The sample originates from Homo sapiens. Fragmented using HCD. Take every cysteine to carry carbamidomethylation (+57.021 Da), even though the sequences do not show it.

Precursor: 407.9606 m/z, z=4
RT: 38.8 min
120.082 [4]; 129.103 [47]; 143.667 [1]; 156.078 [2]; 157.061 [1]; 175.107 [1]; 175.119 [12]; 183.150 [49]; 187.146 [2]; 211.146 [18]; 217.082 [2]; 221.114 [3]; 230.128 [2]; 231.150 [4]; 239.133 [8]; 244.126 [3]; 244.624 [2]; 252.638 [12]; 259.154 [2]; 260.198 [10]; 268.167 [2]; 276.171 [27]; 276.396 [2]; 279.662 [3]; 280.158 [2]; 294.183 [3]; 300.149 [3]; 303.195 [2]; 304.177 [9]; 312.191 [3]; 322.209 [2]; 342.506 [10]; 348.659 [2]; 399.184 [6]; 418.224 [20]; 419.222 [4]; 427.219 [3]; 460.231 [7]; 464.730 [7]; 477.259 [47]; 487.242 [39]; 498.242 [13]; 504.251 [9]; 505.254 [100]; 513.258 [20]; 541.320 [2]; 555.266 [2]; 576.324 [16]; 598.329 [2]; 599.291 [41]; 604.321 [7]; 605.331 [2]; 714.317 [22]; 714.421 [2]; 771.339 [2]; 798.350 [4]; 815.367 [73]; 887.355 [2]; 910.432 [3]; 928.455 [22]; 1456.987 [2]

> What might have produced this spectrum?
RFNSVPLTDTGHER [99%]

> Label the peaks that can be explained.
b_4	505.254
y_7	815.367
internal PL-CO	183.150
a_4	477.259
y_5	599.291
b_4-H2O	487.242
y_6	714.317
y_8	928.455
b_3	418.224
y_9²⁺	513.258
internal PL	211.146
a_5	576.324
y_4	498.242
y_1	175.119
y_9³⁺	342.506
y_9-H2O²⁺	504.251
b_2	304.177
b_5	604.321
y_8²⁺	464.730
y_7-H2O²⁺	399.184
imm. F	120.082
b_4-H2O²⁺	244.126
y_5²⁺	300.149
internal PLTD	427.219
internal PLT-H2O	294.183
internal PLT	312.191
y_8-H2O	910.432
y_3²⁺	221.114
y_6-H2O²⁺	348.659
internal TD	217.082

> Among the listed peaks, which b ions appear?
b2, b3, b4 and b5.

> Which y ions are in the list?
y1, y3, y4, y5, y6, y7, y8 and y9.